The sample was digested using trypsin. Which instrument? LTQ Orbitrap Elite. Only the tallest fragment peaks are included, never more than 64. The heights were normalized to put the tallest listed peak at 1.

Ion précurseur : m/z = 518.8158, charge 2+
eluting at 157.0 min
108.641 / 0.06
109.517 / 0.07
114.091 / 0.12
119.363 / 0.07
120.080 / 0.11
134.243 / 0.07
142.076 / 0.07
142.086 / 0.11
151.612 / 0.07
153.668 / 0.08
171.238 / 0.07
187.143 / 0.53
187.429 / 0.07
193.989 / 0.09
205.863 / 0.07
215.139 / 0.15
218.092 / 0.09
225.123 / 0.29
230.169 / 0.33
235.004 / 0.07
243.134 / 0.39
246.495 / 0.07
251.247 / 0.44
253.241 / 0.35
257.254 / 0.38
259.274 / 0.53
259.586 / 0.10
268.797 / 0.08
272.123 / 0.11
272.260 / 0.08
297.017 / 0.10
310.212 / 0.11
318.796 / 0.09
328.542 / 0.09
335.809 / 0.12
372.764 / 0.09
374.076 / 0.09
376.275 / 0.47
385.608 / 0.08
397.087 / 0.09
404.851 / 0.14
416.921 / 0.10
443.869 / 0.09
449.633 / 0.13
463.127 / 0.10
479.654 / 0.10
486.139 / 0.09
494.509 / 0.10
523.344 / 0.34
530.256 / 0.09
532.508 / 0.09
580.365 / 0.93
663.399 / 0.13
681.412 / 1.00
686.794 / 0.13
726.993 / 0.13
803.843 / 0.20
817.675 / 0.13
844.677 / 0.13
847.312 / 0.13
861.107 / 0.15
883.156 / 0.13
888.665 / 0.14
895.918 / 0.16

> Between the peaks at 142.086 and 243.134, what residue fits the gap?
The residue mass of threonine (T) is 101.048, which matches the gap of 101.048.

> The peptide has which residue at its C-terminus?
Lysine, i.e. K.

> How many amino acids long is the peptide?
The peptide has 7 residues.

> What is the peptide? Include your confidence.
(ac)-VTITGFK(tmt) (very strong)

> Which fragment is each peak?
114.091 is a1; 120.080 is imm(F); 142.086 is b1; 215.139 is a2; 225.123 is b2-H2O; 230.169 is whole tag; 243.134 is b2; 376.275 is y1; 523.344 is y2; 580.365 is y3; 663.399 is y4-H2O; 681.412 is y4

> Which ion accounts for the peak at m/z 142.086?
At m/z 142.086: b1, corresponding to the first residue (V), charge 1+.

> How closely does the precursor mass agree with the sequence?
The mass error is +0.3 ppm, as the calculated m/z is 518.8156.

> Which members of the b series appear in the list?
b1 and b2.

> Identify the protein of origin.
SEA domain-containing protein (MGAL_10B007096, A0A8B6GMY8), residues 2 to 8.